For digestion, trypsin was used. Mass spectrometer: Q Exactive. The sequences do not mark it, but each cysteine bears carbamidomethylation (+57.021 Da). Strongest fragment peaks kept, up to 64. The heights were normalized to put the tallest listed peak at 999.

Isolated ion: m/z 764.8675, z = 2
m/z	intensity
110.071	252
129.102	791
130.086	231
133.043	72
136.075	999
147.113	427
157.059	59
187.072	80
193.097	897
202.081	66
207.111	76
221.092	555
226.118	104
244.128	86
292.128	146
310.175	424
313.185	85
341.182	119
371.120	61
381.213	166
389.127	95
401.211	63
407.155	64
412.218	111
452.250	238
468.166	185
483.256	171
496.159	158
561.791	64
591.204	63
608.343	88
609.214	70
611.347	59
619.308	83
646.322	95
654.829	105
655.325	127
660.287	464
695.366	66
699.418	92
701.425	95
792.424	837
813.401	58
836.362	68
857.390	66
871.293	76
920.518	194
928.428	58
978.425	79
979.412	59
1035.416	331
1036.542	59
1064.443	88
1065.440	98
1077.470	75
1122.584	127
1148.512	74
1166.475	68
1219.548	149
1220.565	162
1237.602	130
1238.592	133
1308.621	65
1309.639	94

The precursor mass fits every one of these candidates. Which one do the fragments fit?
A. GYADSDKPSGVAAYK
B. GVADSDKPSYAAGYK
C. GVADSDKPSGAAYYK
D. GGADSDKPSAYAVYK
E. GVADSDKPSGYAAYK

A fits best. Matched b and y ion counts: 21 for A, 4 for B, 4 for C, 4 for D and 8 for E.

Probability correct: 0.99
Peak identities: 129.102 [y1-H2O], 130.086 [y1-NH3], 136.075 [immonium Y], 147.113 [y1], 187.072 [AD internal], 193.097 [a2], 221.092 [b2], 244.128 [DK internal], 292.128 [b3], 310.175 [y2], 313.185 [KPS internal], 341.182 [DKP internal], 381.213 [y3], 389.127 [ADSD internal], 407.155 [b4], 412.218 [PSGVA internal], 452.250 [y4], 483.256 [PSGVAA internal], 561.791 [y11++], 591.204 [b6-H2O], 608.343 [y6], 609.214 [b6], 619.308 [y12++], 654.829 [y13++], 655.325 [y13++ M+1], 695.366 [y7], 792.424 [y8], 920.518 [y9], 978.425 [b10], 1077.470 [b11], 1122.584 [y11], 1148.512 [b12], 1219.548 [b13], 1220.565 [y12-NH3], 1237.602 [y12]